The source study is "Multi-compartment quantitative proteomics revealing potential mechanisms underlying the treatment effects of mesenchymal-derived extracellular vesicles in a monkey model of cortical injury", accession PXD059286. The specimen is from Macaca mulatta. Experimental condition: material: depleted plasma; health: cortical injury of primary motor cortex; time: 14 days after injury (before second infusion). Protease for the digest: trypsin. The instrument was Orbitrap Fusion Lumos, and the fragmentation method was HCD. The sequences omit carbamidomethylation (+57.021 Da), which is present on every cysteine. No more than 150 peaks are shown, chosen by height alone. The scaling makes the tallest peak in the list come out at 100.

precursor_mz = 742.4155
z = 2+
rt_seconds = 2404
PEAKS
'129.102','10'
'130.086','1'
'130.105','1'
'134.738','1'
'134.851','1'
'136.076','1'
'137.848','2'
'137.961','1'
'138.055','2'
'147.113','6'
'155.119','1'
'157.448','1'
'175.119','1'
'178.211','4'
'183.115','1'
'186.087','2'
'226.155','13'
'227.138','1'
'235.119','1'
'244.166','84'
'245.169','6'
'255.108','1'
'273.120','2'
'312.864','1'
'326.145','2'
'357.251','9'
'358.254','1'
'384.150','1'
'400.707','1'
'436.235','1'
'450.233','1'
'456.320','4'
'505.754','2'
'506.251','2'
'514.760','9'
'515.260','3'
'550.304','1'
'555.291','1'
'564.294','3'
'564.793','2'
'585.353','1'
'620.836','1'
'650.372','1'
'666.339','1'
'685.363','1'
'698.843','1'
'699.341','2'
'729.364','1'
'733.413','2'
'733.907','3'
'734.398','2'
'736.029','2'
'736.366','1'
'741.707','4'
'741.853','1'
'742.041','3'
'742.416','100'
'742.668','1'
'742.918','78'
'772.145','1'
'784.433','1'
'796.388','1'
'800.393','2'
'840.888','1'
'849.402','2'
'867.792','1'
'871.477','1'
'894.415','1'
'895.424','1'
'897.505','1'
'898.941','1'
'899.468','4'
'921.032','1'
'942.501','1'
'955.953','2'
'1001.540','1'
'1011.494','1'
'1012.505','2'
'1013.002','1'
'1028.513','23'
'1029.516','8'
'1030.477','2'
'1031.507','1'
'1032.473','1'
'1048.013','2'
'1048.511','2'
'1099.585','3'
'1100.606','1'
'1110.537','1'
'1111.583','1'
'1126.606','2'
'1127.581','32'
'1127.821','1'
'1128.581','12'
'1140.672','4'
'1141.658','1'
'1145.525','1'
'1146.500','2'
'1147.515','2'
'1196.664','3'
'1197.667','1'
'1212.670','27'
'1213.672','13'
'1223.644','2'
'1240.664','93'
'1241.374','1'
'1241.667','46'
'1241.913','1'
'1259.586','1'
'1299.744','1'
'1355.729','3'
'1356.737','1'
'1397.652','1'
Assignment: ANSAGATRAVEVLPK (99%)
Modified residues: none | Monoisotopic mass: 1482.8154 Da | Backbone bonds with an ion: 10 of 14 | Order taken from the database: A1-N2, G5-R8
Annotation: y1-18 at 129.102; y1-17 at 130.086; y1-18 M+1 at 130.105; y1 at 147.113; b2 at 186.087; y2-18 at 226.155; y2-17 at 227.138; y2 at 244.166; y2 M+1 at 245.169; b3-18 at 255.108; b3 at 273.120; b4-18 at 326.145; y3 at 357.251; y3 M+1 at 358.254; b5-17 at 384.150; b9^2+ at 400.707; b10^2+ at 450.233; y4 at 456.320; b11-18^2+ at 505.754; b11-18^2+ M+1 at 506.251; b11^2+ at 514.760; b11^2+ M+1 at 515.260; b12-18^2+ at 555.291; b12^2+ at 564.294; b12^2+ M+1 at 564.793; y5 at 585.353; b13^2+ at 620.836; b8 at 729.364; precursor-18^2+ at 733.413; precursor-17^2+ at 733.907; precursor^2+ at 742.416; precursor^2+ M+1 at 742.918; b9 at 800.393; a10 at 871.477; b10 at 899.468; b11-17 at 1011.494; b11 at 1028.513; b11 M+1 at 1029.516; a12 at 1099.585; b12 at 1127.581; b12 M+1 at 1128.581; y11 at 1140.672; a13 at 1212.670; a13 M+1 at 1213.672; b13-17 at 1223.644; b13 at 1240.664; b13 M+1 at 1241.667